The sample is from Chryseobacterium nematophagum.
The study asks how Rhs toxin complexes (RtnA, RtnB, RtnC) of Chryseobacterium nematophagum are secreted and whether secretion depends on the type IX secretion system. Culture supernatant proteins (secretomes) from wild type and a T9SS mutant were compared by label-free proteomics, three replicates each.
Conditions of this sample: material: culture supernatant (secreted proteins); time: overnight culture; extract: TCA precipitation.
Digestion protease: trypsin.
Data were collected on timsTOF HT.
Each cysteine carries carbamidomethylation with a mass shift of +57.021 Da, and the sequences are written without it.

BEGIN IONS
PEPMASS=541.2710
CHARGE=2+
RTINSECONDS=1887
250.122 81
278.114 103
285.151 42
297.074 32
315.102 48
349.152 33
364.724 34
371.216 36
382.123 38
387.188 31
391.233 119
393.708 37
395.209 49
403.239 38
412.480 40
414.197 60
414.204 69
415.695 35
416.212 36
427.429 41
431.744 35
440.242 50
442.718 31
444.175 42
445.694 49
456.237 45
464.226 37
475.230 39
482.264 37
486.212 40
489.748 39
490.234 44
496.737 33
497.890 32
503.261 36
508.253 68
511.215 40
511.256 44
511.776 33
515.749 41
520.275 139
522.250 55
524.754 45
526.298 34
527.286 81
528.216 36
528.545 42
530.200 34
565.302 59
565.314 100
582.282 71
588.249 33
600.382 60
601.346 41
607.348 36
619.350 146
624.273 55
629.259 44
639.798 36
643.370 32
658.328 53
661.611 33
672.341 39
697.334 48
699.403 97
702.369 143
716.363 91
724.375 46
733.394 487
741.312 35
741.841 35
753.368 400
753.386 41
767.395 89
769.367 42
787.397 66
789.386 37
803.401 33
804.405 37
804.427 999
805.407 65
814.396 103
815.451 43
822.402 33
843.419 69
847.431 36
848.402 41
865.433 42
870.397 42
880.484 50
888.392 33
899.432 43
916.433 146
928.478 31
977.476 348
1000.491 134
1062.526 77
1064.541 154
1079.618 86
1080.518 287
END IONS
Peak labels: 391.233 is y(3) +LMK, 520.275 is y(4) +E, 619.350 is y(5) +V, 733.394 is y(6) +N, 804.427 is y(7) +A, 278.114 is b(2) +NY, 349.152 is b(3) +A, 503.261 is y(4)-NH3, 601.346 is y(5)-H2O, 716.363 is y(6)-NH3, 787.397 is y(7)-NH3, 393.708 is y(7)-H2O++, 250.122 is a(2), 414.197 is int ANVE
Possible identities:
#1 NYANVELMK | secure
Molecular formula: C47H76N12O15S
Monoisotopic mass: 1080.5274 Da
Precursor mass error: +0.1 ppm
Share of listed intensity explained: 32%
Cleavages seen: 5 of 8
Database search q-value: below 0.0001
Protein: Outer membrane protein assembly factor BamD (bamD, A0A3M7TGE9)
Residues: 826-834
Organism: Chryseobacterium nematophagum